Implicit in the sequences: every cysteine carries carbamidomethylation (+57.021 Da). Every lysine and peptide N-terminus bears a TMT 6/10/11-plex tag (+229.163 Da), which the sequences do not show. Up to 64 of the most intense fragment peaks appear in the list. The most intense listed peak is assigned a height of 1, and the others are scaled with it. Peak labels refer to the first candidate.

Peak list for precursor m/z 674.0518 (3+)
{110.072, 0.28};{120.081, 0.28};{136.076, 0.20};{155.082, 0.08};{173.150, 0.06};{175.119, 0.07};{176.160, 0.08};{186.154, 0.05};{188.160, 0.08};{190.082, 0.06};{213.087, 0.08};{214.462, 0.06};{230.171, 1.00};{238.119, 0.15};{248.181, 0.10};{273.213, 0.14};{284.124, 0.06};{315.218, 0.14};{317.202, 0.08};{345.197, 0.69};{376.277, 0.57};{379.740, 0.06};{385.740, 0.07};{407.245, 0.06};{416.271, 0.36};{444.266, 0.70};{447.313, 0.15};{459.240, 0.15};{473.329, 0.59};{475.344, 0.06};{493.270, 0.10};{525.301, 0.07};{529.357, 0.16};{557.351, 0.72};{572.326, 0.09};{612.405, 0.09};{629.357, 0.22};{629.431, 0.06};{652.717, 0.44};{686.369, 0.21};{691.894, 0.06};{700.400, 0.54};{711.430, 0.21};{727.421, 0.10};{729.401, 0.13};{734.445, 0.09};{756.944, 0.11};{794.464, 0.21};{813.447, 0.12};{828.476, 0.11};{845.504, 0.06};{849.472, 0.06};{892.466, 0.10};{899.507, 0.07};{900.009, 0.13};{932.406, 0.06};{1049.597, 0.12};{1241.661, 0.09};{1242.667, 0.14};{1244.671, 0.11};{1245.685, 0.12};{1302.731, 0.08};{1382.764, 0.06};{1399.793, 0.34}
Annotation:
y1: 376.277
y2: 473.329
y3: 629.431
y3++: 315.218
y4++: 379.740
y5: 845.504
y7: 1049.597
y7++: 525.301
b1: 345.197
b2: 444.266
b3: 557.351
b5: 711.430
y3-NH3: 612.405
y5-NH3: 828.476
y10-CH4SO: 1302.731
y11-CH4SO: 1399.793
b6-CH4SO: 794.464
a1: 317.202
a2: 416.271
a3: 529.357
prec-CH4SO+++: 652.717
PG internal: 155.082
immonium F: 120.081
whole tag: 230.171
Proposed sequence: DVLPGM[+15.9949]LGFSERPK [99%]
Modifications: oxidation on M6; Elemental formula: C85[13C]8H152N20[15N]2O25S; Share of listed intensity explained: 61%; Bonds covered: 10 of 13; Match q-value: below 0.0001; Protein: Xin actin-binding repeat-containing protein 2 (Xirp2, Q4U4S6); Protein positions: 1719-1732; Organism: Mus musculus; Order taken from the database: P4-G5, M6-L7, G8-F9

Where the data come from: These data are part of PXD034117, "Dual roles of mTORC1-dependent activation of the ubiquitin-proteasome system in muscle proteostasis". The analysed material came from Mus musculus. Sample details: material: skeletal muscle. The digestion used trypsin. Instrument for these spectra: Q Exactive HF.